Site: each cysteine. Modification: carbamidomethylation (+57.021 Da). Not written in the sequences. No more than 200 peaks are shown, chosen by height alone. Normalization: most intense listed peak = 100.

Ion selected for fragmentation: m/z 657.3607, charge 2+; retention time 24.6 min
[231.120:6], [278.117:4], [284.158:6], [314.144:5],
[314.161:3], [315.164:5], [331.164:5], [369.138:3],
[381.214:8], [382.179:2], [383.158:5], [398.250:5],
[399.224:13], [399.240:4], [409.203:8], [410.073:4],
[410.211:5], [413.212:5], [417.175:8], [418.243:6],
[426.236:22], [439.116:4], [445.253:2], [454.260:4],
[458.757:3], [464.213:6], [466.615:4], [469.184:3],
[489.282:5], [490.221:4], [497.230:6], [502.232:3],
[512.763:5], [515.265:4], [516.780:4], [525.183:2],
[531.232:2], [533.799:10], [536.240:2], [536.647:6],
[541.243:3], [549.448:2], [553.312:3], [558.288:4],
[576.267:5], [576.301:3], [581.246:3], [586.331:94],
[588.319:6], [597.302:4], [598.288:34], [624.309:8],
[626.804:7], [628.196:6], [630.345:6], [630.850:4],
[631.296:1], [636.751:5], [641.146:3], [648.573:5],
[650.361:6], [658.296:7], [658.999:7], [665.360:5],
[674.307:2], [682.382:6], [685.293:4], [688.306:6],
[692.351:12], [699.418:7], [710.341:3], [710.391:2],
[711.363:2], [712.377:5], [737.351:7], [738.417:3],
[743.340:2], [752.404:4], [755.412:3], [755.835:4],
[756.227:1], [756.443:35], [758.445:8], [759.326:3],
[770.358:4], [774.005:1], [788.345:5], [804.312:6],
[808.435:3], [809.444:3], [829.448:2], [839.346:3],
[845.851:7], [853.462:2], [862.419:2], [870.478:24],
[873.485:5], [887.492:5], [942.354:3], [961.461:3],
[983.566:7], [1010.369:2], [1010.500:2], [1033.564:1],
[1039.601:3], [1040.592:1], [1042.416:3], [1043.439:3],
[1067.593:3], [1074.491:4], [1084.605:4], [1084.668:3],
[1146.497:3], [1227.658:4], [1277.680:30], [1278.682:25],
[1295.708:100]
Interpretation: QTTINGLPAATAR
Confidence: confident
PTMs: none
Elemental formula: C55H96N18O19
Theoretical neutral mass: 1312.7099 Da
Mass error: -2.3 ppm
Bond coverage: 8 of 12
Protein: Hypothetical peptidase (BruAb1_1746, Q57BC0)
Protein positions: 370-382
Taxon: Brucella abortus
Observed mass: 1312.707 Da
Residues whose order the peaks leave open: Q1-T2, A10-R13
Fragment matches:
- y6, 586.331
- y8, 756.443
- b6-NH3, 598.288
- y9, 870.478
- b4-H2O, 426.236
- y11-H2O^2, 533.799
- y7, 699.418
- y10, 983.566
- y4, 418.243
- y7-NH3, 682.382
- b3, 331.164
- y5, 489.282
- y11, 1084.605
- b6-H2O, 597.302
- b5, 558.288
- y11-NH3, 1067.593
- y8-H2O, 738.417
- b8-NH3, 808.435
- y9-NH3, 853.462
- b7-H2O, 710.391
- b7-NH3, 711.363

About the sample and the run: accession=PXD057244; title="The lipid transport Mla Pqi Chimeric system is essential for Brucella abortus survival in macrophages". The sample is from Brucella abortus. The sample was digested using trypsin. Instrument used: timsTOF Pro.